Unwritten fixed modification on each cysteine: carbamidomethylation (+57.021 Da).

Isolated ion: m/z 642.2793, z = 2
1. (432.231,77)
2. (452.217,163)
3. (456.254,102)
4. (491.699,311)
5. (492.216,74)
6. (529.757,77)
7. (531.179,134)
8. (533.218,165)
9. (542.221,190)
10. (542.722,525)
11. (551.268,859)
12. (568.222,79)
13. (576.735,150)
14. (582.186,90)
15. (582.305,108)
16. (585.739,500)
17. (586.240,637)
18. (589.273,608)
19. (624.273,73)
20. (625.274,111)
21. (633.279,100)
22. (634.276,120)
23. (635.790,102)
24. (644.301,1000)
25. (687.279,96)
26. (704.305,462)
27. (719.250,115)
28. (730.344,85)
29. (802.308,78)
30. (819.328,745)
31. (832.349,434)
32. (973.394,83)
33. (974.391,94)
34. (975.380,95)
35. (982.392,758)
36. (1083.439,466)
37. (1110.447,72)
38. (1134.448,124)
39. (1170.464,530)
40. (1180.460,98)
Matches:
1. ISTYDDHYNR (0.99)
Mods: none; Theoretical neutral mass: 1282.5578 Da; Precursor mass error: -10.7 ppm; Share of listed intensity explained: 61%; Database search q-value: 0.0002; Measured neutral mass: 1282.544 Da; Order taken from the database: Y8-R10
Fragment matches: 452.217 (y3) | 589.273 (y4) | 704.305 (y5) | 819.328 (y6) | 982.392 (y7) | 491.699 (y7++) | 1083.439 (y8) | 542.221 (y8++) | 1170.464 (y9) | 585.739 (y9++) | 832.349 (b7) | 687.279 (y5-NH3) | 802.308 (y6-NH3) | 533.218 (y8-H2O++) | 576.735 (y9-H2O++) | 633.279 (p-H2O++) | 531.179 (internal YDDH) | 586.240 (y9++ isotope)

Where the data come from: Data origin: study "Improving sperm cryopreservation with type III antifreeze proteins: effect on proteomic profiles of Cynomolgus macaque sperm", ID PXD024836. Enzymatic digestion was performed using trypsin. The mass spectrometer used for acquisition was timsTOF Pro.